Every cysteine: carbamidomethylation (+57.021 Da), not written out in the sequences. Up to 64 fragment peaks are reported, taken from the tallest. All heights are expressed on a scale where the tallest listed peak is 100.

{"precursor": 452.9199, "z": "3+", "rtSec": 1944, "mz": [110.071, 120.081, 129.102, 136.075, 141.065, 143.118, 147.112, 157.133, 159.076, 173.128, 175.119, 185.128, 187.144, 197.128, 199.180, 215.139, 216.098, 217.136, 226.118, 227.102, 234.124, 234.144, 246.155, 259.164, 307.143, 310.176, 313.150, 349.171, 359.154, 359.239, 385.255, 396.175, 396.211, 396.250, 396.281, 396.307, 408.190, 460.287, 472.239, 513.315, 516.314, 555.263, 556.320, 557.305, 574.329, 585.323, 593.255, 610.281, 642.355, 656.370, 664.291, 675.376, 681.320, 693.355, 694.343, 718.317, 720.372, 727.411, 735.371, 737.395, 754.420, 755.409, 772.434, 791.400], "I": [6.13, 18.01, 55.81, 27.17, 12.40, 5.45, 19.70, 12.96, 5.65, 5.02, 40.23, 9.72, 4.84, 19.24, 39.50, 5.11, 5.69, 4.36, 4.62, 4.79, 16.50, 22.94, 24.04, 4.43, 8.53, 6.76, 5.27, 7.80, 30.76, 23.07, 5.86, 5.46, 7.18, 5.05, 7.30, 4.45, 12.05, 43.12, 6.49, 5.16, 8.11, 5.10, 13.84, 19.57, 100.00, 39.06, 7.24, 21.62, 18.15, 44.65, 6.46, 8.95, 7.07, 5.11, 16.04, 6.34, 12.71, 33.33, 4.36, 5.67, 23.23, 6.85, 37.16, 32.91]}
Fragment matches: y5 (574.329), y4 (460.287), y1 (175.119), a2 (199.180), b5 (585.323), y7 (772.434), KDD internal (359.154), y2 (246.155), y7-H2O (754.420), y3 (359.239), y5-NH3 (557.305), TL-H2O internal (197.128), y5-H2O (556.320), LA-CO internal (157.133), LA internal (185.128), y6 (675.376), y7-NH3 (755.409), IKDD internal (472.239), TN internal (216.098), PTN internal (313.150), TL internal (215.139), TL-CO internal (187.144)
Candidate: LIKDDPTNTLAR (99%)
Mods: none
Theoretical neutral mass: 1355.7409 Da
Precursor mass error: -2.2 ppm
Matched intensity: 50%
Source protein: ER membrane protein complex subunit 2 (A0A3Q0KTC8)
Residues: 144-155
Species: Schistosoma mansoni
Measured neutral mass: 1355.738 Da
Order taken from the database: L1-D5

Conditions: Material from Schistosoma mansoni was analysed. Digest: trypsin. Measured on Q Exactive HF.